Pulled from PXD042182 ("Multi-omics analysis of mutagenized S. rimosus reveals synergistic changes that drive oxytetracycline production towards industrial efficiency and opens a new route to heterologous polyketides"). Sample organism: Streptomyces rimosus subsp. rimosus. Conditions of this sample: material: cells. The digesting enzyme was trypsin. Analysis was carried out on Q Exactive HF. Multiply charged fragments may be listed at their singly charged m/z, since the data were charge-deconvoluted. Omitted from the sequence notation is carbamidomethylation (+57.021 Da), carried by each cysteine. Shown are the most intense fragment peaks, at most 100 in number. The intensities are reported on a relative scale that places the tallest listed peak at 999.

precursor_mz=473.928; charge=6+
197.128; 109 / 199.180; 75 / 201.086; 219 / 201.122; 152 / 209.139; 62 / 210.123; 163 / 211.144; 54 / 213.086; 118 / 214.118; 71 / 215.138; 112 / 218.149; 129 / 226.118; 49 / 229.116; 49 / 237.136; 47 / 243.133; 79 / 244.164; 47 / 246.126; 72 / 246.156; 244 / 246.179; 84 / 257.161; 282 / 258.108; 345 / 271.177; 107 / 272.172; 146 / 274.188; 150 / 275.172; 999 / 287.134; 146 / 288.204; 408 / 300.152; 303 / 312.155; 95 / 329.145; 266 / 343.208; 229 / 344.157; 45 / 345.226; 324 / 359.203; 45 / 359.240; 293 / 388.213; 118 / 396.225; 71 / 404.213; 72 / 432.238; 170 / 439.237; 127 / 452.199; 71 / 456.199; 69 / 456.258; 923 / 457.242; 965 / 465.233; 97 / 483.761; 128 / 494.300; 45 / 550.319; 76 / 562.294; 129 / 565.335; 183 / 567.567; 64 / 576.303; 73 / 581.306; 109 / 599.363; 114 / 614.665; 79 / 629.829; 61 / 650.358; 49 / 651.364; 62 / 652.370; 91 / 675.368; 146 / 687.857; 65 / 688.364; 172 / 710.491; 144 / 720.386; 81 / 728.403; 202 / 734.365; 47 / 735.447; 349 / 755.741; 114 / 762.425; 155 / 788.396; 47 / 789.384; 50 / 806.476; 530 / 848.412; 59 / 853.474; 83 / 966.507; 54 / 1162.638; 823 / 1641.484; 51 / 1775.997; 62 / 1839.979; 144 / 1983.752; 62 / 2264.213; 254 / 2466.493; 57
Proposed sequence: DAIKFPDVIHSLKPDPVTHEQKPAR
How sure: high
PTMs: none
Explained intensity: 19%
Organism: Streptomyces rimosus
Stretches of unproven order: D1-I3, K4-F5, P6-I9, H10-K13, P14-D15, P16-V17, T18-H19, Q21-K22, A24-R25
Ion assignments: 246.156 -> y2+, 300.152 -> b3+, 343.208 -> y3+, 388.213 -> y10+++, 483.761 -> y8++, 599.363 -> y5+, 687.857 -> y12++, 728.403 -> y6+, 966.507 -> y8+, 1162.638 -> y10+, 1839.979 -> y16+, 2264.213 -> y20+